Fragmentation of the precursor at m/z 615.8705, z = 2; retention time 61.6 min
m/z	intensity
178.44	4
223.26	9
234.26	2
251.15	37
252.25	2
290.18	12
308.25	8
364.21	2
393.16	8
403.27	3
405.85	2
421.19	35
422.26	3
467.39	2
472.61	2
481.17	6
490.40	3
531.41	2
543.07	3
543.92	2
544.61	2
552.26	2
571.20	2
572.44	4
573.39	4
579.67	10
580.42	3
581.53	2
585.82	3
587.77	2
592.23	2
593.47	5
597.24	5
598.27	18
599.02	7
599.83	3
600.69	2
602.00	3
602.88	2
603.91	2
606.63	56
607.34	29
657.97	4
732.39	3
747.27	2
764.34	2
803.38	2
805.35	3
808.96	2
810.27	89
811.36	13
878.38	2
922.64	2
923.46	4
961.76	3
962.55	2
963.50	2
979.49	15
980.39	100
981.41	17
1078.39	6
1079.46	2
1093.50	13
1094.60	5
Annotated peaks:
ion	m/z
a(2)	223.26
b(2)	251.15
b(3)-H2O	290.18
b(3)	308.25
a(4)	393.16
b(4)-H2O	403.27
b(4)	421.19
b(4) iso1	422.26
y(5)-NH3	597.24
parent-H2O^2	606.63
b(7)	764.34
y(7)	810.27
y(7) iso1	811.36
b(8)	878.38
y(8)	923.46
b(9)	979.49
y(9)	980.39
y(9) iso1	981.41
b(10)	1078.39
b(10) iso1	1079.46
y(10)	1093.50
y(10) iso1	1094.60
Candidates, best first: {"HLGLPVFNTVK[+6.0201]": "high"}
Chemical formula: C52[13C]6H93N15O14
Mass error: +3.0 ppm
Explained intensity: 74%
Protein match: Succinate--CoA ligase [ADP/GDP-forming] subunit alpha, mitochondrial (Suclg1, Q9WUM5)
Location: 95-105
Residues whose order the peaks leave open: P5-F7

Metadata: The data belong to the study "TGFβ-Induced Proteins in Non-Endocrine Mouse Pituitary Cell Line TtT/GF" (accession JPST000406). The sample is from Mus musculus. Sample details: strain: TtT/GF; material: cultured cells; silac mix: vehicle (light) and SB431542 TGFβ receptor I inhibitor (heavy); fraction: fraction 21. Digestion was done with trypsin. Instrument = LTQ Orbitrap. Low-resolution MS/MS; allow 0.5 m/z on fragment masses.